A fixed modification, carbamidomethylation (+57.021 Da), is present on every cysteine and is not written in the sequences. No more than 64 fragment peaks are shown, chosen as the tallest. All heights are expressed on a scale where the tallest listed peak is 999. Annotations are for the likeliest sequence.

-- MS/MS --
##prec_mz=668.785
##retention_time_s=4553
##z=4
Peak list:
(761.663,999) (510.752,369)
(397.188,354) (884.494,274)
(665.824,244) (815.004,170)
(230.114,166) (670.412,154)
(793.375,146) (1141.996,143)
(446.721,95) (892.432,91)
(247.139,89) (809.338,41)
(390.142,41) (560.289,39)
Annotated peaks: 665.824 [y12++]; 1141.996 [y19++]; 761.663 [y19+++]; 815.004 [y20+++]; 230.114 [b3]; 390.142 [b4]
Ranked matches:
* TGACPEDCKYCPQSGHYNTGLEK: toss-up, 60%

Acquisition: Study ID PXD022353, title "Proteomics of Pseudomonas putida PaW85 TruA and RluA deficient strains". The origin of the sample is Pseudomonas putida KT2440. Experimental condition: strain: PaW85 (KT2440 isogenic); material: whole cells; genotype: truA deletion; medium: M9 glucose + casamino acids; time: mid-log phase. The digesting enzyme was trypsin. Note that the instrument was LTQ Orbitrap XL.